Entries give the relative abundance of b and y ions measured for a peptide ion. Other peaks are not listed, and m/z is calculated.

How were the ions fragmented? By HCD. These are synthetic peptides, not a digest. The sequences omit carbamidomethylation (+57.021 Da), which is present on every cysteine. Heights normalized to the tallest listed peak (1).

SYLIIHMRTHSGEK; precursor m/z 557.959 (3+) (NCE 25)
pk 147.113 0.05 [y1]
pk 251.103 0.24 [b2]
pk 364.187 0.13 [b3]
pk 420.209 0.01 [y4]
pk 473.232 0.03 [y8^2]
pk 477.271 0.03 [b4]
pk 541.762 0.13 [y9^2]
pk 557.268 0.41 [y5]
pk 558.305 0.81 [b9^2]
pk 598.304 0.35 [y10^2]
pk 654.846 0.53 [y11^2]
pk 698.861 0.01 [b12^2]
pk 711.388 1.00 [y12^2]
pk 763.383 0.03 [b13^2]
pk 792.919 0.04 [y13^2]

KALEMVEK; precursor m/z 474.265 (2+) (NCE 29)
pk 147.113 0.29 [y1]
pk 200.139 0.07 [b2]
pk 276.155 0.21 [y2]
pk 313.223 0.04 [b3]
pk 375.224 0.12 [y3]
pk 442.266 0.05 [b4]
pk 506.264 0.16 [y4]
pk 573.307 0.09 [b5]
pk 635.307 0.18 [y5]
pk 672.375 0.13 [b6]
pk 748.391 0.63 [y6]
pk 801.417 0.15 [b7]
pk 819.428 1.00 [y7]

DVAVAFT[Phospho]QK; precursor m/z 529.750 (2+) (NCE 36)
pk 147.113 0.20 [y1]
pk 215.103 1.00 [b2]
pk 275.171 0.15 [y2]
pk 286.140 0.63 [b3]
pk 385.208 0.05 [b4]
pk 456.185 0.03 [y3]
pk 603.254 0.04 [y4]
pk 674.291 0.23 [y5]
pk 773.359 0.11 [y6]
pk 844.396 0.15 [y7]

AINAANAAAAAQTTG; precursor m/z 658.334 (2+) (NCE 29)
pk 177.087 1.00 [y2]
pk 185.128 0.54 [b2]
pk 278.135 0.49 [y3]
pk 299.171 0.91 [b3]
pk 370.208 0.70 [b4]
pk 406.193 0.31 [y4]
pk 441.246 0.29 [b5]
pk 477.230 0.09 [y5]
pk 548.267 0.13 [y6]
pk 555.289 0.19 [b6]
pk 619.305 0.17 [y7]
pk 626.326 0.47 [b7]
pk 690.342 0.12 [y8]
pk 697.363 0.30 [b8]
pk 768.400 0.39 [b9]
pk 839.437 0.53 [b10]
pk 910.474 0.27 [b11]
pk 1038.533 0.11 [b12]

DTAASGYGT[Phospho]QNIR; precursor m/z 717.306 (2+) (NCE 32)
pk 175.119 0.45 [y1]
pk 217.082 0.38 [b2]
pk 288.119 0.96 [b3]
pk 288.203 0.16 [y2]
pk 359.156 0.42 [b4]
pk 402.246 0.27 [y3]
pk 446.188 0.16 [b5]
pk 494.716 0.08 [y8^2]
pk 503.210 0.09 [b6]
pk 530.305 0.39 [y4]
pk 538.232 0.13 [y9^2]
pk 666.273 0.10 [b7]
pk 768.340 0.35 [y6]
pk 931.403 0.28 [y7]
pk 988.425 0.68 [y8]
pk 1075.457 1.00 [y9]
pk 1146.494 0.35 [y10]
pk 1217.531 0.11 [y11]

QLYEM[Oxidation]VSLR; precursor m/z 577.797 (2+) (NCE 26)
pk 175.119 0.14 [y1]
pk 242.150 0.27 [b2]
pk 288.203 0.11 [y2]
pk 375.235 0.59 [y3]
pk 375.694 0.09 [y6^2]
pk 405.213 0.09 [b3]
pk 457.226 0.49 [y7^2]
pk 474.303 0.38 [y4]
pk 513.768 0.03 [y8^2]
pk 621.339 0.53 [y5]
pk 750.381 0.57 [y6]
pk 780.360 0.01 [b6]
pk 913.445 1.00 [y7]
pk 1026.529 0.07 [y8]

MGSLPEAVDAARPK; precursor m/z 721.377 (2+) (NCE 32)
pk 147.113 0.05 [y1]
pk 189.069 0.05 [b2]
pk 244.166 0.04 [y2]
pk 276.101 0.29 [b3]
pk 389.185 0.03 [b4]
pk 471.304 0.03 [y4]
pk 527.288 0.50 [y10^2]
pk 542.341 0.12 [y5]
pk 583.830 0.05 [y11^2]
pk 627.346 0.01 [y12^2]
pk 655.857 0.04 [y13^2]
pk 657.368 0.16 [y6]
pk 756.436 0.11 [y7]
pk 827.473 0.17 [y8]
pk 956.516 0.10 [y9]
pk 1053.569 1.00 [y10]
pk 1198.589 0.02 [b12]

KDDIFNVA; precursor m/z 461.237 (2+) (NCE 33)
pk 189.123 0.24 [y2]
pk 244.129 0.27 [b2]
pk 303.166 0.01 [y3]
pk 310.158 0.01 [b5^2]
pk 359.156 0.23 [b3]
pk 472.240 1.00 [b4]
pk 619.309 0.68 [b5]
pk 733.352 0.64 [b6]
pk 832.420 0.05 [b7]

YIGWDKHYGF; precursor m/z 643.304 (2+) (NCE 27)
pk 166.086 0.17 [y1]
pk 223.108 0.07 [y2]
pk 277.155 0.27 [b2]
pk 334.176 0.10 [b3]
pk 386.171 0.08 [y3]
pk 450.722 0.04 [b7^2]
pk 476.719 0.03 [y7^2]
pk 505.230 0.44 [y8^2]
pk 523.230 0.18 [y4]
pk 532.253 0.08 [b8^2]
pk 561.772 0.26 [y9^2]
pk 651.325 0.12 [y5]
pk 766.352 0.17 [y6]
pk 900.436 0.09 [b7]
pk 952.431 0.10 [y7]
pk 1009.453 1.00 [y8]
pk 1120.521 0.04 [b9]
pk 1122.537 0.06 [y9]

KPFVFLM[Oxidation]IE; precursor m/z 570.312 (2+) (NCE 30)
pk 148.060 0.55 [y1]
pk 226.155 0.11 [b2]
pk 261.145 0.68 [y2]
pk 310.184 0.02 [b5^2]
pk 366.726 0.15 [b6^2]
pk 373.223 0.08 [b3]
pk 408.180 0.24 [y3]
pk 440.243 0.48 [b7^2]
pk 472.292 0.27 [b4]
pk 521.264 0.06 [y4]
pk 619.360 0.33 [b5]
pk 668.332 0.05 [y5]
pk 732.444 0.87 [b6]
pk 767.401 0.02 [y6]
pk 879.480 1.00 [b7]
pk 914.469 0.01 [y7]
pk 992.564 0.21 [b8]